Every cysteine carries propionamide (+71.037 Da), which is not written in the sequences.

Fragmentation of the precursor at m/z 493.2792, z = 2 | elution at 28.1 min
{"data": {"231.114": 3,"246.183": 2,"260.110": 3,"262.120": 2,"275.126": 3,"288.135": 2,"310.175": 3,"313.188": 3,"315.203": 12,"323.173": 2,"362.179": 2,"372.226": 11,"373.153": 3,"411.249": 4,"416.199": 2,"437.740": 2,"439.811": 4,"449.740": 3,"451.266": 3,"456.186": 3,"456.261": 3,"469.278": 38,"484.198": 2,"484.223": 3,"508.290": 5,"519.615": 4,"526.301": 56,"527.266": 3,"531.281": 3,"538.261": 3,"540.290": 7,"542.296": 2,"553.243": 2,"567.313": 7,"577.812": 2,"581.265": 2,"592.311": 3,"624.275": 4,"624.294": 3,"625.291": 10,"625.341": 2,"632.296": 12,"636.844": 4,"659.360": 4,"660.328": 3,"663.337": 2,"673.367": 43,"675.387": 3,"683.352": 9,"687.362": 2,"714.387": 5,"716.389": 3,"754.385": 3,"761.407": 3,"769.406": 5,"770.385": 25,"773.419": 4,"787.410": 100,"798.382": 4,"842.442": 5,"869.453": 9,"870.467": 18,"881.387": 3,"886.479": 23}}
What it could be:
- VVNFGPGPAK, probability 99%
Modifications: none
Calculated monoisotopic mass: 984.5393 Da
Matched intensity: 61%
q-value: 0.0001
Precursor neutral mass: 984.544 Da
Peptide ends: one end was not made by the enzyme
Order taken from the database: P8-K10
Peak labels:
int(NF) 262.120
b(3) 313.188
y(3) 315.203
int(PGPA) 323.173
y(4) 372.226
y(5) 469.278
y(6) 526.301
y(7) 673.367
y(8)-17 770.385
y(8) 787.410
y(9)-17 869.453
y(9) 886.479

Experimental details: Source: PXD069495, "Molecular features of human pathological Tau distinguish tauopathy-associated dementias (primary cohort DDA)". The sample originates from Homo sapiens. Sample conditions: material: cerebral cortex; clinical group: Alzheimer disease; extract: sarkosyl-insoluble fraction. Digestion enzyme: trypsin. Acquired on timsTOF Pro.